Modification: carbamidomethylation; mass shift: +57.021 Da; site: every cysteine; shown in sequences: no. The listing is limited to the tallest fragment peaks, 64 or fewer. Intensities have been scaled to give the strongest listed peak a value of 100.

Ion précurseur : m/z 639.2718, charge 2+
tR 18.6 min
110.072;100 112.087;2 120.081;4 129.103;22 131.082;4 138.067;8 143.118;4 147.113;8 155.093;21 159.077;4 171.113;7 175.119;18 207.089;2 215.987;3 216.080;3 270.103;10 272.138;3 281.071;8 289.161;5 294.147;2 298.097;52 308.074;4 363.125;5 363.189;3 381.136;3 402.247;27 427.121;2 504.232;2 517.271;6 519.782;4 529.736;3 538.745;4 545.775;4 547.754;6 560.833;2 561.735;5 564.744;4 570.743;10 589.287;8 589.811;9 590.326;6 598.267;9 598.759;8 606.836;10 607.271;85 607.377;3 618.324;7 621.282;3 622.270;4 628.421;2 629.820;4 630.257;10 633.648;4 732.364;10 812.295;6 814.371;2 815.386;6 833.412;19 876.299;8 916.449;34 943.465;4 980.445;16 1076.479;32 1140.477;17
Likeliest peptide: HCM(ox)TNTDLNR
Probability correct: 99%
Alternative assignments: none in contention
Chemical formula: C48H80N18O19S2 | Calculated mass: 1276.5289 Da | Precursor error: +0.2 ppm | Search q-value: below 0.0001 | Measured neutral mass: 1276.529 Da | Residues whose order the peaks leave open: none
Peak assignments:
110.072;100[imm. H] 112.087;2[imm. R-NH3] 120.081;4[?] 129.103;22[?] 131.082;4[?] 138.067;8[?] 143.118;4[?] 147.113;8[?] 155.093;21[?] 159.077;4[?] 171.113;7[?] 175.119;18[y1] 207.089;2[?] 215.987;3[?] 216.080;3[?] 270.103;10[a2] 272.138;3[y2-NH3] 281.071;8[?] 289.161;5[y2] 294.147;2[?] 298.097;52[b2] 308.074;4[internal CM(ox)] 363.125;5[?] 363.189;3[?] 381.136;3[b6++] 402.247;27[y3] 427.121;2[b3-H2O] 504.232;2[?] 517.271;6[y4] 519.782;4[?] 529.736;3[?] 538.745;4[y9-CH4SO++] 545.775;4[?] 547.754;6[?] 560.833;2[?] 561.735;5[y9-H2O++] 564.744;4[?] 570.743;10[y9++] 589.287;8[?] 589.811;9[?] 590.326;6[?] 598.267;9[?] 598.759;8[?] 606.836;10[?] 607.271;85[prec-CH4SO++] 607.377;3[?] 618.324;7[y5] 621.282;3[?] 622.270;4[?] 628.421;2[?] 629.820;4[?] 630.257;10[?] 633.648;4[?] 732.364;10[y6] 812.295;6[b7-CH4SO] 814.371;2[?] 815.386;6[?] 833.412;19[y7] 876.299;8[b7] 916.449;34[y8-CH4SO] 943.465;4[?] 980.445;16[y8] 1076.479;32[y9-CH4SO] 1140.477;17[y9]

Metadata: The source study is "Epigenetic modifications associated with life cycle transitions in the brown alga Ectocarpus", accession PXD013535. The sample material stems from Ectocarpus siliculosus. Conditions of this sample: strain: Ec32; material: histones from isolated nuclei; extract: acid-extracted histones, SDS-PAGE gel band, protease digest. Protease used: trypsin. MS instrument: Q Exactive HF-X | fragmentation: HCD.